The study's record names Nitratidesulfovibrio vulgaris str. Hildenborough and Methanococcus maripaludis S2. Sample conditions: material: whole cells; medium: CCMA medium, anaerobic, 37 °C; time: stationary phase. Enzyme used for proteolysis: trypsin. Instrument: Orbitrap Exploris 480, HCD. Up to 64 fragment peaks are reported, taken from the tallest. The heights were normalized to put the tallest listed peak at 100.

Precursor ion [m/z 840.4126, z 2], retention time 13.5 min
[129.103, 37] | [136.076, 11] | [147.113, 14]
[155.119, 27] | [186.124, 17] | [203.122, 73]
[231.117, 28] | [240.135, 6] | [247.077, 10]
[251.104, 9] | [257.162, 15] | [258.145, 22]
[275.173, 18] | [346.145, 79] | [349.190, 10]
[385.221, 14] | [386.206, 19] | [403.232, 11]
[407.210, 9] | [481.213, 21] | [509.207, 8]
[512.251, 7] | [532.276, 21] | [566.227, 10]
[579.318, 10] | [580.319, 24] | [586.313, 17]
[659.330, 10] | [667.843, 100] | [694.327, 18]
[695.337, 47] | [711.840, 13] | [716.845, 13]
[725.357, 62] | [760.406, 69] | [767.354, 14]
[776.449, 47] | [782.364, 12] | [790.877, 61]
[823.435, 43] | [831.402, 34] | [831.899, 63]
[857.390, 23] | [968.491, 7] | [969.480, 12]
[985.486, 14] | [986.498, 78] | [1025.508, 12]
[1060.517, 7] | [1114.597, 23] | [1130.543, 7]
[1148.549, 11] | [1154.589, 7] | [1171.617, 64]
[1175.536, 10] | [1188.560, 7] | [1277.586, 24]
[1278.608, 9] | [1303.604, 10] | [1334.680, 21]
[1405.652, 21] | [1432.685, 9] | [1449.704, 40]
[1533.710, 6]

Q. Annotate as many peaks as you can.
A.
ion	m/z
y(1)-H2O	129.103
imm Y	136.076
y(1)	147.113
internal GK	186.124
a(2)	203.122
b(2)	231.117
internal MD	247.077
y(2)-H2O	257.162
y(2)-NH3	258.145
y(2)	275.173
b(3)	346.145
internal YGK	349.190
y(3)-H2O	385.221
y(3)-NH3	386.206
y(3)	403.232
a(4)	481.213
b(4)	509.207
internal YGKY	512.251
y(4)	532.276
b(5)	566.227
y(9)++	586.313
y(10)-NH3++	659.330
y(10)++	667.843
b(6)	694.327
y(5)	695.337
y(11)-NH3++	716.845
y(11)++	725.357
b(12)++	767.354
y(12)-NH3++	782.364
y(12)++	790.877
y(6)	823.435
precursor-H2O++	831.402
precursor-NH3++	831.899
b(7)	857.390
y(7)-H2O	968.491
y(7)-NH3	969.480
b(8)	985.486
y(7)	986.498
y(8)	1114.597
b(9)-H2O	1130.543
b(9)	1148.549
y(9)-NH3	1154.589
y(9)	1171.617
b(10)	1277.586
y(10)	1334.680
b(11)	1405.652
y(11)-NH3	1432.685
y(11)	1449.704
b(12)	1533.710

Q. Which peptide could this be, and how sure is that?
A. VMDYGKYKYEQQK (99%)